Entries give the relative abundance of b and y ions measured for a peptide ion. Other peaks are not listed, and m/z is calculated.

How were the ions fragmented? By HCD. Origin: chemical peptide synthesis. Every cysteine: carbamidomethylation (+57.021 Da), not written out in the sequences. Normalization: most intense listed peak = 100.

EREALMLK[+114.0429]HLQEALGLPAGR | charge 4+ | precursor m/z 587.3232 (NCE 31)
175.119, 3 (y1)
200.619, 38 (y4(2+))
232.140, 2 (y2)
257.161, 2 (y5(2+))
303.178, 8 (y3)
400.230, 100 (y4)
422.223, 1 (b7(2+))
486.231, 3 (b4)
513.314, 5 (y5)
531.612, 2 (b12(3+))
555.291, 6 (b13(3+))
570.336, 42 (y6)
583.326, 2 (y15(3+))
599.315, 7 (b5)
611.822, 3 (b9(2+))
611.993, 2 (b15(3+))
631.354, 2 (y12(2+))
668.364, 4 (b10(2+))
683.420, 8 (y7)
730.355, 5 (b6)
732.393, 7 (b11(2+))
752.423, 3 (y13(2+))
754.457, 1 (y8)
796.914, 11 (b12(2+))
832.433, 23 (b13(2+))
843.439, 5 (b7)
888.975, 7 (b14(2+))
917.486, 49 (b15(2+))
974.028, 11 (b16(2+))

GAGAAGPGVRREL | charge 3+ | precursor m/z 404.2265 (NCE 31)
129.066, 16 (b2)
132.102, 3 (y1)
186.087, 9 (b3)
257.124, 3 (b4)
413.748, 4 (y7(2+))
442.259, 17 (y8(2+))
477.778, 44 (y9(2+))
513.296, 15 (y10(2+))
541.807, 100 (y11(2+))

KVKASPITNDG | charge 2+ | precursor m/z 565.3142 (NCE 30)
191.066, 30 (y2)
228.171, 15 (b2)
305.109, 40 (y3)
306.197, 8 (b6(2+))
356.266, 13 (b3)
362.739, 17 (b7(2+))
406.157, 47 (y4)
413.263, 17 (b8(2+))
427.303, 12 (b4)
470.285, 26 (b9(2+))
514.335, 38 (b5)
527.798, 96 (b10(2+))
611.388, 6 (b6)
616.294, 34 (y6)
703.326, 9 (y7)
724.472, 100 (b7)
774.363, 3 (y8)
825.519, 50 (b8)
902.458, 19 (y9)
939.562, 16 (b9)
1001.526, 10 (y10)

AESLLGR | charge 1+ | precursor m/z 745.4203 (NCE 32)
175.119, 42 (y1)
201.087, 18 (b2)
232.140, 15 (y2)
288.119, 54 (b3)
345.224, 16 (y3)
401.203, 45 (b4)
514.287, 8 (b5)
545.341, 100 (y5)